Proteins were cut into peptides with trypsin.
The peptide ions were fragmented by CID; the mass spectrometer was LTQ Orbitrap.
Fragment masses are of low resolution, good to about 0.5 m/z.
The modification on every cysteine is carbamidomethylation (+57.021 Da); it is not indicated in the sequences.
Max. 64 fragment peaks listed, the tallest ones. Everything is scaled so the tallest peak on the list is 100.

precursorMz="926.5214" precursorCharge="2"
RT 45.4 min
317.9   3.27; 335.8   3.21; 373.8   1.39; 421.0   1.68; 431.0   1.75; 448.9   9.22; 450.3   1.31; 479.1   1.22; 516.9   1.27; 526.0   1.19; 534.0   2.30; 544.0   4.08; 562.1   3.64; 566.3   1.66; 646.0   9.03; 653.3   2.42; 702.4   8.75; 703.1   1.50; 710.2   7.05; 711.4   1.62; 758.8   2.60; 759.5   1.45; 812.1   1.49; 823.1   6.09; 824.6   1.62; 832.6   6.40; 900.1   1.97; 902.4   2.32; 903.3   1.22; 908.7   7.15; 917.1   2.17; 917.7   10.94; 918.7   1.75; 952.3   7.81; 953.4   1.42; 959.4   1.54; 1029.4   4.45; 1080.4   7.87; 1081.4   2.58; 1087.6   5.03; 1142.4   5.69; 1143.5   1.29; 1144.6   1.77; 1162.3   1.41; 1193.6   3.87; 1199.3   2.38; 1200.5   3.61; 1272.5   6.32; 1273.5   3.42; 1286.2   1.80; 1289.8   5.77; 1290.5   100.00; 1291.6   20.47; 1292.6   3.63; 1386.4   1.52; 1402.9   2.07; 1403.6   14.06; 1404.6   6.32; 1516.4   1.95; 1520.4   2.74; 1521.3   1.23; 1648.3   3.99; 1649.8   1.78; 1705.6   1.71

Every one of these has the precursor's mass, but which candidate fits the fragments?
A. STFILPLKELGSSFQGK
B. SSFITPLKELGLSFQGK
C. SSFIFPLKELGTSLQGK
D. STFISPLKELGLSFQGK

A, STFILPLKELGSSFQGK. The matched b and y ions number 25 for A, 5 for B, 4 for C and 11 for D.

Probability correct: 99%
Fragment assignments: 317.9 -> b3-H2O; 335.8 -> b3; 448.9 -> b4; 479.1 -> y4; 534.0 -> a5; 544.0 -> b5-H2O; 562.1 -> b5; 646.0 -> y12²⁺; 653.3 -> y6; 702.4 -> y13²⁺; 710.2 -> y7; 711.4 -> y7 isotope; 758.8 -> y14²⁺; 823.1 -> y8; 832.6 -> y15²⁺; 952.3 -> y9; 953.4 -> y9 isotope; 1029.4 -> b9; 1080.4 -> y10; 1081.4 -> y10 isotope; 1142.4 -> b10; 1143.5 -> b10 isotope; 1193.6 -> y11; 1272.5 -> y12-H2O; 1290.5 -> y12; 1291.6 -> y12 isotope; 1403.6 -> y13; 1404.6 -> y13 isotope